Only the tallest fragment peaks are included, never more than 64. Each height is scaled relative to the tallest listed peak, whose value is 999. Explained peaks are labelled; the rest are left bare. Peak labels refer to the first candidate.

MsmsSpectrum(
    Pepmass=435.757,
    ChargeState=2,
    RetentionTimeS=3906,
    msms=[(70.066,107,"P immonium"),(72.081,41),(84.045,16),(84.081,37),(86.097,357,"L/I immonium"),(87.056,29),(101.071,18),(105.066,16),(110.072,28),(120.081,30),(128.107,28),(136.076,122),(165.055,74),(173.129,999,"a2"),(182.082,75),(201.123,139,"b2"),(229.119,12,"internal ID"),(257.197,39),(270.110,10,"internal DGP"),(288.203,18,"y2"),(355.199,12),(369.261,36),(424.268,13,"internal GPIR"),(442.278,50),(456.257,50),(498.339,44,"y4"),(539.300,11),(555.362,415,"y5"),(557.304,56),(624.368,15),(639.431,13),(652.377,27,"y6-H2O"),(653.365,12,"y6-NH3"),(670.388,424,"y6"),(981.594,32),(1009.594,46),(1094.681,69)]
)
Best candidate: SIDGPIRL
Confidence in the match: 0.99
Close rivals: -
Mods: none
Elemental formula: C38H67N11O12
Calculated monoisotopic mass: 869.4971 Da
Share of listed intensity explained: 73%
Bonds covered: 4 of 7
Observed mass: 869.499 Da

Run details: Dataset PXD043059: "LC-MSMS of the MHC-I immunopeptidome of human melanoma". Biological source: Homo sapiens. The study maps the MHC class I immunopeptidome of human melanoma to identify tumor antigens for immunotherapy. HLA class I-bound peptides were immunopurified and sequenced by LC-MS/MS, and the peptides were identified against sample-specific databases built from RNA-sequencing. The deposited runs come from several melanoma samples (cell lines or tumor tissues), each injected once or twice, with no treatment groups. Sample conditions: extract: MHC class I immunoprecipitated peptides. Keep in mind that nobody digested this sample with a protease before measuring it. Note that the instrument was orbitrap.